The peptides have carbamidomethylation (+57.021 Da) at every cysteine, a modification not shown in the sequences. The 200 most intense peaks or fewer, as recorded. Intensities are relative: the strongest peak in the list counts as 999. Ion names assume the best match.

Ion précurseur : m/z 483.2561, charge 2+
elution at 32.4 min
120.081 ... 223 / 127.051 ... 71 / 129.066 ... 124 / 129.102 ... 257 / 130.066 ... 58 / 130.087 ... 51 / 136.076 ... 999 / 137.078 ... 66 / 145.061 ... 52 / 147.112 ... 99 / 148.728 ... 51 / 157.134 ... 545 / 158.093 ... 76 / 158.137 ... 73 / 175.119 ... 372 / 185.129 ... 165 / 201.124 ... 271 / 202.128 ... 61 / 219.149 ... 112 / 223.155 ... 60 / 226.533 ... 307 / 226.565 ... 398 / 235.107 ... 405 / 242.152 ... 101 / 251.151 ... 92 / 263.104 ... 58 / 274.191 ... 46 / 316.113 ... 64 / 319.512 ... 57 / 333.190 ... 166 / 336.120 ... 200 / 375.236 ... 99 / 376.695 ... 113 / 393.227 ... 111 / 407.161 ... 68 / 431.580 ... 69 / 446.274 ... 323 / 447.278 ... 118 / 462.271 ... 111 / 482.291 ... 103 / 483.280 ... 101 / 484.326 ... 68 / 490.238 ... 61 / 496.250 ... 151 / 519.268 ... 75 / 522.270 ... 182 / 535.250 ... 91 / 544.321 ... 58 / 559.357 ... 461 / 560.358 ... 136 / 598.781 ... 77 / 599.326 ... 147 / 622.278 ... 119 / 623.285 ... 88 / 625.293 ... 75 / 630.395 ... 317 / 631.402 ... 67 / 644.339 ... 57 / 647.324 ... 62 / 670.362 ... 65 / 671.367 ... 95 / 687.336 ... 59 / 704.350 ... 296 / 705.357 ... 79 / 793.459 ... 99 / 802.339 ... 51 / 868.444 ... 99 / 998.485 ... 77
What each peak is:
136.08 → imm(Y)
559.36 → y5
175.12 → y1
446.27 → y4
630.40 → y6
336.12 → b3
560.36 → y5 isotope
447.28 → y4 isotope
375.24 → y3
793.46 → y7
158.09 → y1-NH3
407.16 → b4
631.40 → y6 isotope
137.08 → imm(Y) isotope
145.06 → a2
274.19 → y2
Likeliest peptide: GDYAIATVR
Est. probability: 0.99
Formula: C42H68N12O14 | Matched intensity: 35% | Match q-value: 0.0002 | Protein match: NAD-binding protein (FOMPIDRAFT_1037691, S8DZ81) | Location: 36-44 | Neutral mass: 964.498 Da | Order not fixed by the main ion series: G1-D2
Likely interfering peptide: ALGAAEDM(ox)AHSSLR, charge 3, m/z 482.23; its peaks: b2 185.13, b3 242.15, y4 462.27, y5 599.33, y6 670.36

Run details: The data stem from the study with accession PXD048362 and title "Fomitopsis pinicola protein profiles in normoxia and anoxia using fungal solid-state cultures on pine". Derived from Fomitopsis pinicola. Cleaved with trypsin. The instrument used was Orbitrap Exploris 480.